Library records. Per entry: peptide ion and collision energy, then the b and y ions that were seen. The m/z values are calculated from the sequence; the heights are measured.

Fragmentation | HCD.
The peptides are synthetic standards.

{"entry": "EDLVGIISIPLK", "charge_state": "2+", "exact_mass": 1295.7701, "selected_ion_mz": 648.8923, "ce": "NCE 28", "mz_values": [147.113, 245.077, 357.250, 358.161, 457.229, 557.366, 627.335, 670.450, 783.534, 840.555, 939.624, 1052.708], "intensity_values": [95, 325, 443, 470, 121, 143, 89, 396, 72, 999, 240, 43], "annotation": ["y1", "b2", "y3", "b3", "b4", "y5", "b6", "y6", "y7", "y8", "y9", "y10"]}

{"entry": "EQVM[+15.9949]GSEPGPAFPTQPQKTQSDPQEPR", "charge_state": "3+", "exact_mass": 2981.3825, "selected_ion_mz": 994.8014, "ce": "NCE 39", "mz_values": [175.119, 258.108, 272.172, 357.177, 401.214, 504.212, 529.273, 593.297, 626.326, 705.852, 741.353, 777.308, 820.405, 828.385, 868.932, 942.466, 956.443, 1026.511, 1055.022, 1057.491, 1103.548, 1121.526, 1185.586, 1313.644, 1410.697, 1538.756, 1639.803, 1736.856, 1883.925], "intensity_values": [47, 196, 373, 48, 18, 5, 8, 10, 999, 22, 11, 3, 2, 24, 23, 10, 22, 6, 4, 50, 18, 4, 23, 8, 118, 5, 6, 50, 5], "annotation": ["y1", "b2", "y2", "b3", "y3", "b4", "y4", "y10^2", "y5", "y12^2", "y6", "b7", "y14^2", "y7", "y15^2", "y16^2", "y8", "y18^2", "y19^2", "y9", "y20^2", "b21^2", "y10", "y11", "y12", "y13", "y14", "y15", "y16"]}

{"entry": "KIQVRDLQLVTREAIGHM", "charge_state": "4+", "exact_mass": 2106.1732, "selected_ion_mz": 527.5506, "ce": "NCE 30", "mz_values": [150.058, 229.115, 242.186, 287.117, 313.211, 344.139, 370.724, 427.266, 484.300, 507.263, 547.838, 563.805, 579.986, 588.688, 607.695, 622.672, 653.381, 660.367, 684.377, 825.986, 911.039], "intensity_values": [323, 39, 54, 76, 20, 66, 36, 28, 50, 70, 30, 81, 83, 45, 386, 978, 170, 999, 51, 39, 186], "annotation": ["y1", "y4^2", "b2", "y2", "b5^2", "y3", "b6^2", "b7^2", "b12^3", "y9^2", "b9^2", "y10^2", "y15^3", "b15^3", "b16^3", "y16^3", "b17^3", "y17^3", "y12^2", "b14^2", "b16^2"]}

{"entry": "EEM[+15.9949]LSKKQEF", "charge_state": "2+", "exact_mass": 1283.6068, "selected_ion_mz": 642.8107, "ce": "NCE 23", "mz_values": [166.086, 259.092, 295.129, 406.128, 423.187, 495.750, 513.768, 519.212, 551.282, 560.271, 578.289, 679.377, 766.409, 862.434, 879.493, 990.492, 1026.529], "intensity_values": [38, 66, 72, 155, 98, 126, 505, 49, 405, 999, 362, 142, 284, 140, 196, 163, 80], "annotation": ["y1", "b2", "y2", "b3", "y3", "b8^2", "y8^2", "b4", "y4", "b9^2", "y9^2", "y5", "y6", "b7", "y7", "b8", "y8"]}

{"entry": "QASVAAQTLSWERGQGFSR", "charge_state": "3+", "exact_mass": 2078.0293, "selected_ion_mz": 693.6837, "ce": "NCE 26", "mz_values": [200.103, 287.135, 386.203, 457.241, 561.776, 605.292, 656.336, 661.834, 712.357, 776.387, 811.905, 847.424, 896.958, 909.450, 940.474, 975.993], "intensity_values": [150, 35, 15, 9, 41, 120, 18, 105, 257, 384, 703, 999, 188, 69, 622, 102], "annotation": ["b2", "b3", "b4", "b5", "y9^2", "y10^2", "b7", "y11^2", "y12^2", "y13^2", "y14^2", "y15^2", "y16^2", "b17^2", "y17^2", "y18^2"]}

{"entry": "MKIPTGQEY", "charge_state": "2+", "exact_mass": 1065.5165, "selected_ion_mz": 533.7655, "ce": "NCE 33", "mz_values": [182.081, 260.143, 311.124, 373.227, 378.707, 439.182, 443.229, 470.280, 496.204, 571.327, 597.251, 628.349, 694.304, 756.407, 807.388, 885.450, 935.483], "intensity_values": [999, 705, 117, 914, 35, 30, 38, 43, 125, 88, 67, 49, 852, 282, 491, 293, 222], "annotation": ["y1", "b2", "y2", "b3", "b7^2", "y3", "b8^2", "b4", "y4", "b5", "y5", "b6", "y6", "b7", "y7", "b8", "y8"]}

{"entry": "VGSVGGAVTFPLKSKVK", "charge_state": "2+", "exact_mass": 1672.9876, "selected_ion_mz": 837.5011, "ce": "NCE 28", "mz_values": [147.113, 157.097, 244.129, 246.181, 343.198, 374.276, 400.219, 457.241, 461.308, 528.278, 573.866, 589.403, 627.346, 637.895, 666.406, 714.914, 715.940, 728.394, 759.456, 764.448, 787.967, 799.540, 875.462, 946.608, 1047.656, 1146.724, 1217.762, 1274.783, 1331.805, 1428.821, 1527.889], "intensity_values": [102, 74, 375, 217, 72, 72, 46, 37, 254, 240, 57, 110, 142, 152, 574, 173, 316, 83, 346, 480, 396, 853, 102, 457, 999, 569, 220, 369, 868, 76, 30], "annotation": ["y1", "b2", "b3", "y2", "b4", "y3", "b5", "b6", "y4", "b7", "y10^2", "y5", "b8", "y12^2", "y13^2", "b15^2", "y14^2", "b9", "y15^2", "b16^2", "y16^2", "y7", "b10", "y8", "y9", "y10", "y11", "y12", "y13", "b15", "b16"]}

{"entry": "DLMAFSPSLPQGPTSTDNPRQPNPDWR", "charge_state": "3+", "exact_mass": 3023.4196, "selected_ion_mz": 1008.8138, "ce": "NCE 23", "mz_values": [175.119, 229.118, 344.164, 360.159, 361.198, 431.196, 578.264, 640.318, 665.296, 748.355, 849.381, 890.922, 919.432, 962.465, 983.462, 1031.988, 1088.530, 1132.046, 1180.573, 1224.089, 1279.629, 1297.623, 1333.141, 1398.661], "intensity_values": [25, 165, 24, 298, 190, 359, 154, 30, 246, 21, 18, 29, 75, 70, 40, 866, 54, 82, 999, 601, 35, 323, 152, 28], "annotation": ["y1", "b2", "y5^2", "b3", "y2", "b4", "b5", "y10^2", "b6", "y12^2", "b8", "y15^2", "y16^2", "b9", "y17^2", "y18^2", "y19^2", "y20^2", "y21^2", "y22^2", "y10", "y23^2", "y24^2", "y25^2"]}

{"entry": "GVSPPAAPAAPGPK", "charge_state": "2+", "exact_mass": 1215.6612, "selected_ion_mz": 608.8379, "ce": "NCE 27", "mz_values": [147.113, 157.097, 244.129, 244.166, 301.187, 341.182, 398.240, 438.235, 438.751, 469.277, 509.272, 580.309, 637.367, 708.404, 779.441, 819.436, 876.494, 973.510], "intensity_values": [96, 33, 50, 50, 21, 623, 208, 61, 199, 33, 71, 205, 465, 122, 129, 57, 999, 30], "annotation": ["y1", "b2", "b3", "y2", "y3", "b4", "y4", "b5", "y10^2", "y5", "b6", "b7", "y7", "y8", "y9", "b10", "y10", "b12"]}

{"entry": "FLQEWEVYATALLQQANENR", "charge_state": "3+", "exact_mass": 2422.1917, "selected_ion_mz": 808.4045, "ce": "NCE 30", "mz_values": [175.119, 261.160, 289.162, 389.218, 418.204, 430.204, 518.261, 532.247, 543.289, 603.284, 704.340, 731.343, 833.383, 859.402, 932.451, 972.486, 1085.570, 1095.515, 1156.607, 1166.552, 1257.655, 1328.692, 1338.636], "intensity_values": [96, 147, 138, 134, 119, 60, 86, 317, 56, 580, 106, 605, 171, 999, 329, 536, 269, 93, 126, 106, 72, 76, 76], "annotation": ["y1", "b2", "y2", "b3", "y3", "y7^2", "b4", "y4", "y9^2", "y5", "b5", "y6", "b6", "y7", "b7", "y8", "y9", "b8", "y10", "b9", "y11", "y12", "b11"]}

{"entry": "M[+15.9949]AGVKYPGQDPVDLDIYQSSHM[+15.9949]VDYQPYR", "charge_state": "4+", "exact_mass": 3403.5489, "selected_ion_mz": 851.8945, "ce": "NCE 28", "mz_values": [175.119, 219.080, 276.101, 375.170, 435.235, 474.734, 503.265, 532.247, 563.294, 580.774, 612.777, 666.328, 687.822, 699.809, 726.357, 763.838, 781.363, 819.706, 820.402, 841.384, 845.370, 901.912, 913.750, 940.452, 948.461, 959.425, 1015.967, 1063.488, 1073.481, 1087.488, 1123.015, 1160.541, 1171.542, 1224.547, 1370.121, 1398.611], "intensity_values": [319, 733, 258, 425, 632, 136, 121, 490, 166, 224, 169, 721, 84, 191, 859, 102, 403, 104, 386, 358, 544, 298, 71, 341, 304, 528, 293, 999, 908, 195, 291, 134, 561, 140, 95, 197], "annotation": ["y1", "b2", "b3", "b4", "y3", "b9^2", "b5", "b10^2", "y4", "b11^2", "y9^2", "b6", "b13^2", "y11^2", "y5", "y12^2", "y19^3", "y20^3", "b8", "y6", "y13^2", "y14^2", "y23^3", "y7", "b9", "y15^2", "y16^2", "b10", "y17^2", "y8", "y18^2", "b11", "y19^2", "y9", "y23^2", "y11"]}

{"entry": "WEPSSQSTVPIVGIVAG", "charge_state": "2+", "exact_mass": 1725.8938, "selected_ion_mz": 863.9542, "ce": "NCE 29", "mz_values": [147.076, 246.145, 316.129, 416.250, 515.319, 715.305, 725.456, 802.337, 903.384, 1002.453, 1212.589, 1311.658, 1368.679, 1481.763], "intensity_values": [47, 242, 312, 50, 65, 124, 817, 84, 71, 999, 163, 107, 775, 145], "annotation": ["y2", "y3", "b2", "y5", "y6", "b6", "y8", "b7", "b8", "b9", "b11", "b12", "b13", "b14"]}

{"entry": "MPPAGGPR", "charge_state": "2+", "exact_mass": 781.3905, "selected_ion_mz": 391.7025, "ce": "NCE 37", "mz_values": [175.119, 229.101, 229.130, 272.172, 277.656, 326.153, 326.182, 329.193, 386.215, 457.252, 554.305, 651.357], "intensity_values": [34, 21, 9, 21, 218, 13, 85, 18, 151, 260, 999, 145], "annotation": ["y1", "b2", "y5^2", "y2", "y6^2", "b3", "y7^2", "y3", "y4", "y5", "y6", "y7"]}

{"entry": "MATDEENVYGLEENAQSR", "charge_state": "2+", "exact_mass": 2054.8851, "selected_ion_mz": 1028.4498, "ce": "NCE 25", "mz_values": [175.119, 203.085, 262.151, 304.133, 390.210, 419.159, 461.247, 548.202, 575.290, 677.245, 704.332, 791.288, 833.375, 890.356, 927.411, 946.459, 1003.480, 1053.419, 1110.441, 1166.544, 1223.525, 1265.612, 1352.568, 1379.655, 1481.610, 1508.698, 1637.740, 1752.767], "intensity_values": [32, 43, 89, 36, 90, 49, 68, 54, 133, 78, 164, 112, 352, 312, 51, 124, 730, 140, 49, 999, 61, 198, 36, 186, 25, 105, 25, 25], "annotation": ["y1", "b2", "y2", "b3", "y3", "b4", "y4", "b5", "y5", "b6", "y6", "b7", "y7", "b8", "y16^2", "y8", "y9", "b9", "b10", "y10", "b11", "y11", "b12", "y12", "b13", "y13", "y14", "y15"]}